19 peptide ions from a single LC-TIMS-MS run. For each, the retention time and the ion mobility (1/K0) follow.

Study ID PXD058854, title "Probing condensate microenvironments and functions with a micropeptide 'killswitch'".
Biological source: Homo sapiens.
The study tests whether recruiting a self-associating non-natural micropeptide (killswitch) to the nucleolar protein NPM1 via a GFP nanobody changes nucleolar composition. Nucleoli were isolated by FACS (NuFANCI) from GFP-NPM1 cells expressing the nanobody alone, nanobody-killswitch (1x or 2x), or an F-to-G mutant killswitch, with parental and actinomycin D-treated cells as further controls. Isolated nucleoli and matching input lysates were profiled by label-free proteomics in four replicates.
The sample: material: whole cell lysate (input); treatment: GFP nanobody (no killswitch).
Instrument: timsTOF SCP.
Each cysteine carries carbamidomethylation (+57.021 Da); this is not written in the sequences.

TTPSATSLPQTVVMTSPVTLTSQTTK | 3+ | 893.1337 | 45.9 min | 1.125
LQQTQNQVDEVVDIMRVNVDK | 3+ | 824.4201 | 46.2 min | 1.031
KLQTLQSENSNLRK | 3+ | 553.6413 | 14.6 min | 0.837
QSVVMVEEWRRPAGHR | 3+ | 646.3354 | 25.6 min | 0.915
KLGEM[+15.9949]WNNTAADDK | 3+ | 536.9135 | 23.6 min | 0.764
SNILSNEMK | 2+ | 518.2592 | 24.1 min | 0.855
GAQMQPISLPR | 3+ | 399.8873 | 32.7 min | 0.720
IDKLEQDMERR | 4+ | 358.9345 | 16.5 min | 0.688
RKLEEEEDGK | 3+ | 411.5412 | 10.5 min | 0.749
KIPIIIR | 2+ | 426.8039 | 29.0 min | 0.793
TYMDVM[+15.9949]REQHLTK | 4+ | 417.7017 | 27.2 min | 0.747
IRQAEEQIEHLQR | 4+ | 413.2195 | 18.2 min | 0.728
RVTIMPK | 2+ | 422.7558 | 16.2 min | 0.795
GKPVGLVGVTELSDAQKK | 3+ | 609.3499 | 29.3 min | 0.945
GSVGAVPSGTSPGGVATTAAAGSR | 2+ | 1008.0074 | 25.4 min | 1.170
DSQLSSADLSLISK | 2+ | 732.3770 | 38.7 min | 1.024
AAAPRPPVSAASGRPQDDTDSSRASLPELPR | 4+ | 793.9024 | 29.3 min | 1.076
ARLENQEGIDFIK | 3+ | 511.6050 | 31.4 min | 0.813
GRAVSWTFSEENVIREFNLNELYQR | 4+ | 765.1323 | 54.3 min | 0.974